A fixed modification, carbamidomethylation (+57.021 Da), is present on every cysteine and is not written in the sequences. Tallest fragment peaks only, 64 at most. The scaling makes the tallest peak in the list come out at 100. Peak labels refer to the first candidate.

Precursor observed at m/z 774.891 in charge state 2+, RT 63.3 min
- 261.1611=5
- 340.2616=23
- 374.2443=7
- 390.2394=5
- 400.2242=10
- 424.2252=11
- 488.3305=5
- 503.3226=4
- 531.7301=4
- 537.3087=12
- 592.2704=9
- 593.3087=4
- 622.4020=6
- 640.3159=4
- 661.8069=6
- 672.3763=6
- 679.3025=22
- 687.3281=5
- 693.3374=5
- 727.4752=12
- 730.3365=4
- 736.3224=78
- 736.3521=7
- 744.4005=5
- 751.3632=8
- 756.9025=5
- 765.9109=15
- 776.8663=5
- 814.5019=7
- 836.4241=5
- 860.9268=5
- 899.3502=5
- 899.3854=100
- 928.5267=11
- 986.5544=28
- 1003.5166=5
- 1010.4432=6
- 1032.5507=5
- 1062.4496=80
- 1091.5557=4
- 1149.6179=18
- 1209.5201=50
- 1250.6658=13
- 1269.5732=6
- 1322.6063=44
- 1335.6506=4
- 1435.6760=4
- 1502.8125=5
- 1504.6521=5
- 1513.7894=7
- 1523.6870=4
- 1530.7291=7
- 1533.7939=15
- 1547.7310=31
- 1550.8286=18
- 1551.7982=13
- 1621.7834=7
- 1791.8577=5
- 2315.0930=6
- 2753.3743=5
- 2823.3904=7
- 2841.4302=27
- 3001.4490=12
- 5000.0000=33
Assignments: y5 = 592.27, y6 = 679.30, y7 = 736.32, y8 = 899.39, y9 = 1062.45, y9++ = 531.73, y10 = 1209.52, y11 = 1322.61, y11++ = 661.81, b3 = 340.26, LF internal = 261.16, ILF internal = 374.24, LFY internal = 424.23, ILFY internal = 537.31
Best hit: LILFYYGSNSSER, probability 0.99
Mods: none
Theoretical neutral mass: 1547.7620 Da
Cleavages seen: 7 of 12
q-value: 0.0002
Order not shown by the fragments: N9-R13

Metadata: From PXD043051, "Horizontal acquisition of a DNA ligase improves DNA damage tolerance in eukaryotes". Material from Adineta vaga was analysed. Experimental condition: material: whole animal soluble protein extract. Enzyme: trypsin. The experiment used timsTOF Pro as its mass spectrometer.